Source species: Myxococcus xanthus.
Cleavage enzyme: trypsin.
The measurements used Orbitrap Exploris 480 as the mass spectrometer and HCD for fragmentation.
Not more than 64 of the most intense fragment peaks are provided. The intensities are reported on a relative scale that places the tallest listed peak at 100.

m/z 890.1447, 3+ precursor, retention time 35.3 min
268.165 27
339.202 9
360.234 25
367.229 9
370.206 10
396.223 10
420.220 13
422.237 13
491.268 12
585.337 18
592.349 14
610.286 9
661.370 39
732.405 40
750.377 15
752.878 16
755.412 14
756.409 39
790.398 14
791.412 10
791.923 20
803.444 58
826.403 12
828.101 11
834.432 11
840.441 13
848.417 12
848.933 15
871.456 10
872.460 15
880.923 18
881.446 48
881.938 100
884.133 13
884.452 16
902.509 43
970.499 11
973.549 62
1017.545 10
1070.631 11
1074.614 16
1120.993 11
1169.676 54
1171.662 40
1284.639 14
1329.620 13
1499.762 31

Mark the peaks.
- y3 +C(+57.02)LK, 420.22
- y4 +A, 491.27
- y6 +GL, 661.37
- y7 +A, 732.41
- y8 +A, 803.44
- y9 +V, 902.51
- y10 +A, 973.55
- y12 +PV, 1169.68
- y12^2+, 585.34
- b3 +VAP, 268.17
- b4 +A, 339.20
- b5 +G, 396.22
- b7 +PV, 592.35
- b8 +Y, 755.41
- b10 +QS, 970.50
- b16, 1499.76
- precursor-18^3+, 884.13
- precursor-17^3+, 884.45
- internal PAGPV, 422.24

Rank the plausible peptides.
{"VAPAGPVYQSGTLSGNPVAVAAGLAC(+57.02)LK": "99%"}